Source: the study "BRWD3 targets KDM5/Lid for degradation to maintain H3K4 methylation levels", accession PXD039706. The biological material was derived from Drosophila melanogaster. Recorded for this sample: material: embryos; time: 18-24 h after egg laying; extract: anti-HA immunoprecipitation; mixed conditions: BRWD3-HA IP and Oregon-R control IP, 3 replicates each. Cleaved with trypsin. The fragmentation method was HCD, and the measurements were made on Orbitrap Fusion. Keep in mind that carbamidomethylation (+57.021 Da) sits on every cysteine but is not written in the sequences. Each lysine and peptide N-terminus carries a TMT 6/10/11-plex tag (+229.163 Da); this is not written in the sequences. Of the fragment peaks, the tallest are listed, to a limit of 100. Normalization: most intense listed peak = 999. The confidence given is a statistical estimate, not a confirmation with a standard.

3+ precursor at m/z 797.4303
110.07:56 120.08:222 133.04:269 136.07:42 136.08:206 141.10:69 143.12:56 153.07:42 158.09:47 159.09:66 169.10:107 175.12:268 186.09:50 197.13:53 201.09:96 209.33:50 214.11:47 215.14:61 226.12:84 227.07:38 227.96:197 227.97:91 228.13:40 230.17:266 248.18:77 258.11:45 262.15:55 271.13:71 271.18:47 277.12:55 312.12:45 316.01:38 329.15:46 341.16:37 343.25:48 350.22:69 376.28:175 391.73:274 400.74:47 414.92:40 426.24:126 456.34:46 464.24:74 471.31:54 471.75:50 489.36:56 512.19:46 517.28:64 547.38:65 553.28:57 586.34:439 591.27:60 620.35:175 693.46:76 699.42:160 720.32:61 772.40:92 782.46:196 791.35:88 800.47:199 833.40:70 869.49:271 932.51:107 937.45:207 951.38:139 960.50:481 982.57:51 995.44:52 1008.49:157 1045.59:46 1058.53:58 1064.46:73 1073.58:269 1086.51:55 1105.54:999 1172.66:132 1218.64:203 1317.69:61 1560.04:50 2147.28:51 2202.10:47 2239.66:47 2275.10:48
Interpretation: QLDLTCLVLPAGMEQGFLR
Confidence in the match: 0.95
Formula: C103[13C]4H177N26[15N]O30S2
Share of listed intensity explained: 58%
Bonds covered: 12 of 18
Protein match: Programmed cell death protein 4 (Pdcd4, Q9VY91)
Protein positions: 425-443
Taxon: Drosophila melanogaster
Residues the ladder does not order: Q1-L2, G12-E14, Q15-L18
Labelled peaks: 120.08: imm(F), 133.04: imm(C(cam)), 141.10: internal-PA-CO, 158.09: y1-NH3, 169.10: internal-PA, 175.12: y1, 186.09: internal-QG, 197.13: internal-LT-H2O, 215.14: internal-LT, 226.12: internal-PAG, 230.17: whole tag, 258.11: internal-EQ, 271.18: y2-NH3, 471.31: b2, 553.28: y10^2, 586.34: b3, 620.35: y5, 699.42: b4, 782.46: b5-H2O, 800.47: b5, 932.51: a6, 937.45: y8, 960.50: b6, 1008.49: y9, 1045.59: a7, 1073.58: b7, 1105.54: y10, 1172.66: b8, 1218.64: y11, 1317.69: y12